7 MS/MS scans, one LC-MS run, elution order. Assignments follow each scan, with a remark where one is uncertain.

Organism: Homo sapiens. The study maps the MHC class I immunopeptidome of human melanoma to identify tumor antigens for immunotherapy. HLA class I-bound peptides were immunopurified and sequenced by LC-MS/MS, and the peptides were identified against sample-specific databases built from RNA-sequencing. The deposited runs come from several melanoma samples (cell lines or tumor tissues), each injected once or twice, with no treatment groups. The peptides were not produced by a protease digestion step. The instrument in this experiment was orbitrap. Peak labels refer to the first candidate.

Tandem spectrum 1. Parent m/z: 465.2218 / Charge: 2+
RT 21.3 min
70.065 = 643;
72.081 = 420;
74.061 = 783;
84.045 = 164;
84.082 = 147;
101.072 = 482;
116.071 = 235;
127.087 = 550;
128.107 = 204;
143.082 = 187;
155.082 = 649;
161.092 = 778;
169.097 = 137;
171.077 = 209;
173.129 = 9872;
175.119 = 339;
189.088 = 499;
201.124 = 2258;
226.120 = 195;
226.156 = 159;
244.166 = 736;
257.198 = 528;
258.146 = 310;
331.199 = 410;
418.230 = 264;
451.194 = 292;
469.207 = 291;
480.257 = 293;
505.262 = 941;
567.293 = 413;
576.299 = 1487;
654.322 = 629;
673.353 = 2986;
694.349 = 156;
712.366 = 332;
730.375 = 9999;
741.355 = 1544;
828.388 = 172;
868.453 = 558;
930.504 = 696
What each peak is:
175.119	y1 +R
480.257	y4 +SAF
567.293	y5 +S
654.322	y6 +S
741.355	y7 +S
828.388	y8 +S
189.088	b2 +TS
171.077	b2-H2O
74.061	a1
161.092	a2
Peptide matches:
1. TSSSSSAFR (confidence 90%)
Molecular formula: C37H60N12O16; Intensity explained: 13%; Cleavages seen: 6 of 8

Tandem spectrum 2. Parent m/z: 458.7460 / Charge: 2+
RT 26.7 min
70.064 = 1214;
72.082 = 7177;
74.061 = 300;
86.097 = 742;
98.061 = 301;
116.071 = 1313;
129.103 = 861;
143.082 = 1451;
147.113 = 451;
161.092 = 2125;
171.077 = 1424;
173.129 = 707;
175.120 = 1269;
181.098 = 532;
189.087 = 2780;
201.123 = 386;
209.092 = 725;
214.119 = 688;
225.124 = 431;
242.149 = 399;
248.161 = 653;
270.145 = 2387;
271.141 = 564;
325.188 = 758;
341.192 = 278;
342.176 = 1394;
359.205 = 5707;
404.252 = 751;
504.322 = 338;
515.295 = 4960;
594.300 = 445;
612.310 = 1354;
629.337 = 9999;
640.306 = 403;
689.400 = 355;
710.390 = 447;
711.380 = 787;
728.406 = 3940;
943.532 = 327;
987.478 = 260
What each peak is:
175.120	y1 +R
359.205	y3 +PS
515.295	y5 +GV
629.337	y6 +N
728.406	y7 +V
189.087	b2 +ST
341.192	y3-H2O
342.176	y3-NH3
612.310	y6-NH3
710.390	y7-H2O
711.380	y7-NH3
171.077	b2-H2O
270.145	b3-H2O
161.092	a2
173.129	internal TV-CO
201.123	internal TV
214.119	internal VN
271.141	internal VNG
70.064	imm(P)
72.082	imm(V)
74.061	imm(T)
Peptide matches:
1. STVNGVPSR (confidence 99%)
Molecular formula: C37H65N13O14; Intensity explained: 81%; Cleavages seen: 5 of 8

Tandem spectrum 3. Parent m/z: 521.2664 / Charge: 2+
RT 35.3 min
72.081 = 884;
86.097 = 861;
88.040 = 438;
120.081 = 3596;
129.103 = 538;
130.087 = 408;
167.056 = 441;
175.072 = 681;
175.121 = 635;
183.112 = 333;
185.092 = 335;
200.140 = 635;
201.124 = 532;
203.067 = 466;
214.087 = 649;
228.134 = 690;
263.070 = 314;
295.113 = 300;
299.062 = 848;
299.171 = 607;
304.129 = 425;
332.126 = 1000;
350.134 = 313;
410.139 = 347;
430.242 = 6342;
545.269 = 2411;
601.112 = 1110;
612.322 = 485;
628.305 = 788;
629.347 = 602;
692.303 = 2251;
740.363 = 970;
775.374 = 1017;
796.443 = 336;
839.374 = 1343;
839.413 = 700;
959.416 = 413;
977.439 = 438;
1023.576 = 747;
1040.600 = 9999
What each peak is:
740.363	y7
839.413	y8 +V
129.103	y1-H2O
130.087	y1-NH3
185.092	b2-H2O
72.081	imm(V)
120.081	imm(F)
Peptide matches:
1. TTVSSFANSK (confidence 60%)

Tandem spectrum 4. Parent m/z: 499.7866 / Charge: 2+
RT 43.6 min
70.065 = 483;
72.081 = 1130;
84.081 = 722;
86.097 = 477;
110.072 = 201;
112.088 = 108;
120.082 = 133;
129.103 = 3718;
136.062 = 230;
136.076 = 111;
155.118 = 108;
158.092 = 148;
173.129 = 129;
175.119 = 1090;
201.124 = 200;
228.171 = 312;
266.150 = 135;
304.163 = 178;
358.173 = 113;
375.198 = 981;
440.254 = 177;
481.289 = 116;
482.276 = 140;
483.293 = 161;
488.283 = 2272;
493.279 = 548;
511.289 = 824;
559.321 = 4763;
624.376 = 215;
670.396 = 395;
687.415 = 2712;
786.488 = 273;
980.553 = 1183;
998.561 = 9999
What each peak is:
175.119	y1 +R
304.163	y2 +E
375.198	y3 +A
488.283	y4 +L
559.321	y5 +A
687.415	y6 +K
786.488	y7 +V
440.254	b4
511.289	b5 +A
624.376	b6 +L
158.092	y1-NH3
358.173	y3-NH3
670.396	y6-NH3
493.279	b5-H2O
483.293	a5
998.561	prec
173.129	internal TV-CO
201.124	internal TV
228.171	internal VK
72.081	imm(V)
84.081	imm(K-NH3)
86.097	imm(L/I)
112.088	imm(R-NH3)
Peptide matches:
1. [Gln->pyro-Glu]-QTVKALAER (confidence 99%)
Molecular formula: C43H75N13O14; Intensity explained: 81%; Cleavages seen: 7 of 8

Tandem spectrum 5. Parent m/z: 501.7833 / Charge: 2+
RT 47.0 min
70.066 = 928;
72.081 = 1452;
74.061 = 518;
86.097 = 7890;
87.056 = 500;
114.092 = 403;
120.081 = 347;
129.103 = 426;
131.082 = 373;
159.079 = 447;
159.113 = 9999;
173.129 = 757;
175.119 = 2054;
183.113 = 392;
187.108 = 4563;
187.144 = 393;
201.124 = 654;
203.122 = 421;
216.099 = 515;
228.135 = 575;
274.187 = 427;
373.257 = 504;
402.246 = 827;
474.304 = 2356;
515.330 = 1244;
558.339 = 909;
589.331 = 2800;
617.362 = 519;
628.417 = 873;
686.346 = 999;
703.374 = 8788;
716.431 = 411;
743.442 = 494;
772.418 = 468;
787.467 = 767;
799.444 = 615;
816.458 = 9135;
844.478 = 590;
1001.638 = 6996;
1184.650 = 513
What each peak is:
175.119	y1 +R
274.187	y2 +V
373.257	y3 +V
474.304	y4 +T
589.331	y5 +D
703.374	y6 +N
816.458	y7 +I
187.108	b2 +SV
686.346	y6-NH3
159.113	a2
173.129	internal TV-CO
183.113	internal TV-H2O
201.124	internal TV
228.135	internal IN
72.081	imm(V)
74.061	imm(T)
86.097	imm(L/I)
87.056	imm(N)
Peptide matches:
1. SVINDTVVR (confidence 99%)
Molecular formula: C42H75N13O15; Intensity explained: 74%; Cleavages seen: 7 of 8

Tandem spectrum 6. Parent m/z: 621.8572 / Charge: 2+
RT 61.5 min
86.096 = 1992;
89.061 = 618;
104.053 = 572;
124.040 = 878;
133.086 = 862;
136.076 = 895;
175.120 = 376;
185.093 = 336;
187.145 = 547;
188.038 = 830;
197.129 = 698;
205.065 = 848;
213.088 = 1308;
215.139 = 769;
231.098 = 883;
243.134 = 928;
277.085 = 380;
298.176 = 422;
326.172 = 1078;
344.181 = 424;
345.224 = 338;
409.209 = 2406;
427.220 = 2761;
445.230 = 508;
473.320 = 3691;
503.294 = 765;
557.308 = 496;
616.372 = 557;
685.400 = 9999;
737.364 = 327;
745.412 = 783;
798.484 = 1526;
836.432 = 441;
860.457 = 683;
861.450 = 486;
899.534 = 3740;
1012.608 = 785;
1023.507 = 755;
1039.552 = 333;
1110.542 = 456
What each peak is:
473.320	y4
685.400	y6 +PD
798.484	y7 +I
899.534	y8 +T
1012.608	y9 +I
231.098	b2 +ET
344.181	b3 +I
445.230	b4 +T
213.088	b2-H2O
326.172	b3-H2O
427.220	b4-H2O
187.145	internal TI-CO
197.129	internal TI-H2O
215.139	internal TI
86.096	imm(L/I)
Peptide matches:
1. ETITIPDLRGK (confidence 99%)
Molecular formula: C54H95N15O18; Intensity explained: 65%; Cleavages seen: 5 of 10

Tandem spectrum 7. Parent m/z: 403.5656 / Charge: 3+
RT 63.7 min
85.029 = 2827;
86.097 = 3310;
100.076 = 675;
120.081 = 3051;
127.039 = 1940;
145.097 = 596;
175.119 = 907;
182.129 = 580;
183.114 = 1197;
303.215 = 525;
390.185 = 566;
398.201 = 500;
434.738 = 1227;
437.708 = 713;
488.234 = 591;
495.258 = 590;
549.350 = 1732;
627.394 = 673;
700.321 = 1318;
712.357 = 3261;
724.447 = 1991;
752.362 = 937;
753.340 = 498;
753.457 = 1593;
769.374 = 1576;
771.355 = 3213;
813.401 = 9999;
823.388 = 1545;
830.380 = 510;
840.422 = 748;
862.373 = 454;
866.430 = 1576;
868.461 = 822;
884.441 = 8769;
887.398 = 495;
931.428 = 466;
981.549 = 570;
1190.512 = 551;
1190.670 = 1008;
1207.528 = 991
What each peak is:
175.119	y1 +R
303.215	y2 +K
549.350	y4 +FV
868.461	y7 +DGF
434.738	y7++
981.549	y8 +I
495.258	b5-H2O
86.097	imm(L/I)
120.081	imm(F)
Peptide matches:
1. QVIDGFFVKR (confidence 99%)
Molecular formula: C57H89N15O14; Intensity explained: 20%; Cleavages seen: 5 of 9